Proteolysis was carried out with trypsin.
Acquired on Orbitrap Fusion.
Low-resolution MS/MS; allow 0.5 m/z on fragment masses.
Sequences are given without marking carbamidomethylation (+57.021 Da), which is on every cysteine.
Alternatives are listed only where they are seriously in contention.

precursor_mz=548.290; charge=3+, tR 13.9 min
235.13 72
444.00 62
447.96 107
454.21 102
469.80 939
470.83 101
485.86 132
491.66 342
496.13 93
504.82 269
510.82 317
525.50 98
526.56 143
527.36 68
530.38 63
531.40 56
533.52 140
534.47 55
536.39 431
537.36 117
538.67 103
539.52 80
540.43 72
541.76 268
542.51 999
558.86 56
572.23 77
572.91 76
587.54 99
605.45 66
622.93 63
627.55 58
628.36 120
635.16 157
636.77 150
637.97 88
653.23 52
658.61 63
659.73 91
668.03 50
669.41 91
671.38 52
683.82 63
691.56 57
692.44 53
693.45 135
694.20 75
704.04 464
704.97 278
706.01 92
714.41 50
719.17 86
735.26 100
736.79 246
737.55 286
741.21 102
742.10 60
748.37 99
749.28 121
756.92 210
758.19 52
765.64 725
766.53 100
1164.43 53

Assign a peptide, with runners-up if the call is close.
IGSLEKEHNVFQNK - 99%

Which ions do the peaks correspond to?
542.51 is precursor-H2O^3 | 765.64 is y13^2 | 536.39 is y4 | 491.66 is y12^3 | 510.82 is y13^3 | 504.82 is b9^2 | 736.79 is y12^2 | 635.16 is y5 | 636.77 is y10^2 | 693.45 is y11^2 | 749.28 is y6 | 537.36 is y4+i | 447.96 is b8^2 | 572.23 is y9^2